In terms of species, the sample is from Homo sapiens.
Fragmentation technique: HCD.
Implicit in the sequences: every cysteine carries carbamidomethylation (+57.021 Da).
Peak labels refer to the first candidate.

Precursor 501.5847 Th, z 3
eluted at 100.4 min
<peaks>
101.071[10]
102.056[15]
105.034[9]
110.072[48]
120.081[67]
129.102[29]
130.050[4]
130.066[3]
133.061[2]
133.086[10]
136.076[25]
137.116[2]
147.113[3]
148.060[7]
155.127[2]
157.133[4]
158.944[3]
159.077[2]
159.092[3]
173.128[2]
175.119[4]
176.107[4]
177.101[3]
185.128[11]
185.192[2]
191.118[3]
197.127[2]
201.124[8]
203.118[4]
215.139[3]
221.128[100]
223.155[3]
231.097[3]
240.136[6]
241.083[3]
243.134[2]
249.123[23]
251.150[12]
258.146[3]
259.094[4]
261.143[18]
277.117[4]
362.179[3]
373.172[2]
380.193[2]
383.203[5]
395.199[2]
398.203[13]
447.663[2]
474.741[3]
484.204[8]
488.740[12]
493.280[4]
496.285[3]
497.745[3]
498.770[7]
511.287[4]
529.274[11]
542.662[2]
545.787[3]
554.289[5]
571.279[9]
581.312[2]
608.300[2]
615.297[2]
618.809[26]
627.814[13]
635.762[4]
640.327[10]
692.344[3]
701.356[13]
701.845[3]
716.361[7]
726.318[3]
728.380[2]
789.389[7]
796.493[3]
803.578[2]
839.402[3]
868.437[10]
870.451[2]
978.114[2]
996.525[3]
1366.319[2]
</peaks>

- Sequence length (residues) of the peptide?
  Residue count: 12.

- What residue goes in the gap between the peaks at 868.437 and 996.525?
  They sit 128.088 apart, and that matches lysine (K) (residue mass 128.095).

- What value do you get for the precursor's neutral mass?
  From (m/z − 1.00728) × 3 we get 1501.732 Da.

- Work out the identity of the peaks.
  148.060,y1
261.143,y2
398.203,y3
511.287,y4
640.327,y5
868.437,y7
996.525,y8
498.770,y8++
627.814,y10++
701.356,y11++
249.123,b2
130.050,y1-H2O
243.134,y2-H2O
380.193,y3-H2O
493.280,y4-H2O
554.289,y9-H2O++
618.809,y10-H2O++
692.344,y11-H2O++
221.128,a2
223.155,int. LH-CO
231.097,int. EE-CO
240.136,int. EK-H2O
241.083,int. EE-H2O
251.150,int. LH
258.146,int. EK
259.094,int. EE
277.117,int. FE
373.172,int. EKD
102.056,Imm-E
110.072,Imm-H
120.081,Imm-F

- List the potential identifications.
  TFEEKDIELHLE - 99%

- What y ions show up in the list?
  y1, y2, y3, y4, y5, y7, y8, y10 and y11.

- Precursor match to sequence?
  Error +1.5 ppm vs. calculated m/z 501.5840.

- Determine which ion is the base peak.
  The ion a2 accounts for m/z 221.128: the first 2 residues (TF), charge 1+, minus CO.

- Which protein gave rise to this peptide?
  DBIRD complex subunit ZNF326 (ZNF326, Q5BKZ1), residues 321 to 332.